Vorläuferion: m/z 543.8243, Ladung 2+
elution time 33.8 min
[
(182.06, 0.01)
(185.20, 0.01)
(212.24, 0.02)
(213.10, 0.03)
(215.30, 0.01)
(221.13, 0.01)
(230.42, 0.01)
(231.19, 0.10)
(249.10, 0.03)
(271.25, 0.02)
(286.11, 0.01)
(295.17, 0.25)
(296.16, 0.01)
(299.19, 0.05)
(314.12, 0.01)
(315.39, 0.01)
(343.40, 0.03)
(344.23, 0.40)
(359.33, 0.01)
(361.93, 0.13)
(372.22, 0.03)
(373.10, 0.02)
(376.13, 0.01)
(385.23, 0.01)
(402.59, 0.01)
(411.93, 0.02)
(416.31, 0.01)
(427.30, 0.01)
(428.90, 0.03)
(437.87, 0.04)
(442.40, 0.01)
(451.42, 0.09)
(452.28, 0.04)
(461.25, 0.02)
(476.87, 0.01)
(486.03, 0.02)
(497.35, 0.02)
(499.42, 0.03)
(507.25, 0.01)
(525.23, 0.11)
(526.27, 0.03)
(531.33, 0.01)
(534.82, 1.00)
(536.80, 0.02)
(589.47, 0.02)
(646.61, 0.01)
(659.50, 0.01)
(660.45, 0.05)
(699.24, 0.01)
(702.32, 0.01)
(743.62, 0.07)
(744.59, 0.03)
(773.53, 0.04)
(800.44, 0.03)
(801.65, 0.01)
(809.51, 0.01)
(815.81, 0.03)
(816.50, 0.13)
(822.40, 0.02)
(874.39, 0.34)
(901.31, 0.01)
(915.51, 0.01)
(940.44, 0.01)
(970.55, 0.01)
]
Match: VLTLEDGVLK [almost certain]
Modifications: none
Formula: C49H87N11O16
Mass error: +0.8 ppm
Backbone bonds with an ion: 3 of 9
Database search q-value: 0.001
Protein match: Cell division ATP-binding protein FtsE (ftsE, A0A1F2PG93)
Position in protein: 208-217
Species: Acetobacterium wieringae
Residues whose order the peaks leave open: V1-L2, E5-K10
Assigned peaks:
[
(182.06, 0.01) <unknown>
(185.20, 0.01) <unknown>
(212.24, 0.02) <unknown>
(213.10, 0.03) <b2>
(215.30, 0.01) <unknown>
(221.13, 0.01) <unknown>
(230.42, 0.01) <unknown>
(231.19, 0.10) <unknown>
(249.10, 0.03) <unknown>
(271.25, 0.02) <unknown>
(286.11, 0.01) <unknown>
(295.17, 0.25) <unknown>
(296.16, 0.01) <unknown>
(299.19, 0.05) <unknown>
(314.12, 0.01) <unknown>
(315.39, 0.01) <unknown>
(343.40, 0.03) <unknown>
(344.23, 0.40) <unknown>
(359.33, 0.01) <unknown>
(361.93, 0.13) <unknown>
(372.22, 0.03) <unknown>
(373.10, 0.02) <unknown>
(376.13, 0.01) <unknown>
(385.23, 0.01) <unknown>
(402.59, 0.01) <unknown>
(411.93, 0.02) <unknown>
(416.31, 0.01) <unknown>
(427.30, 0.01) <unknown>
(428.90, 0.03) <unknown>
(437.87, 0.04) <y8^2>
(442.40, 0.01) <unknown>
(451.42, 0.09) <unknown>
(452.28, 0.04) <unknown>
(461.25, 0.02) <unknown>
(476.87, 0.01) <unknown>
(486.03, 0.02) <unknown>
(497.35, 0.02) <unknown>
(499.42, 0.03) <unknown>
(507.25, 0.01) <unknown>
(525.23, 0.11) <unknown>
(526.27, 0.03) <unknown>
(531.33, 0.01) <unknown>
(534.82, 1.00) <precursor-18^2>
(536.80, 0.02) <unknown>
(589.47, 0.02) <unknown>
(646.61, 0.01) <unknown>
(659.50, 0.01) <unknown>
(660.45, 0.05) <y6>
(699.24, 0.01) <unknown>
(702.32, 0.01) <unknown>
(743.62, 0.07) <unknown>
(744.59, 0.03) <unknown>
(773.53, 0.04) <y7>
(800.44, 0.03) <unknown>
(801.65, 0.01) <unknown>
(809.51, 0.01) <unknown>
(815.81, 0.03) <unknown>
(816.50, 0.13) <unknown>
(822.40, 0.02) <unknown>
(874.39, 0.34) <y8>
(901.31, 0.01) <unknown>
(915.51, 0.01) <unknown>
(940.44, 0.01) <unknown>
(970.55, 0.01) <unknown>
]

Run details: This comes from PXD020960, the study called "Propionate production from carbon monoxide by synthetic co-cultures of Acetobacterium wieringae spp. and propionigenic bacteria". Organisms in this study: Acetobacterium wieringae and Anaerotignum neopropionicum DSM 3847. Experimental condition: strain: Acetobacterium wieringae strain JM + Anaerotignum neopropionicum DSM 3847; material: cell pellet; treatment: carbon monoxide with 20 mM acetate; medium: basal medium with 1 mM formate, 0.1 g/L yeast extract, 20 mM acetate, CO/N2/CO2 (50:30:20) headspace; time: day 15; extract: SDS lysate, in-gel trypsin digest; fraction: gel slice 3. Digested with trypsin. Fragmentation: CID; instrument: LTQ Orbitrap. Fragments were measured at unit resolution, so match them within 0.5 m/z.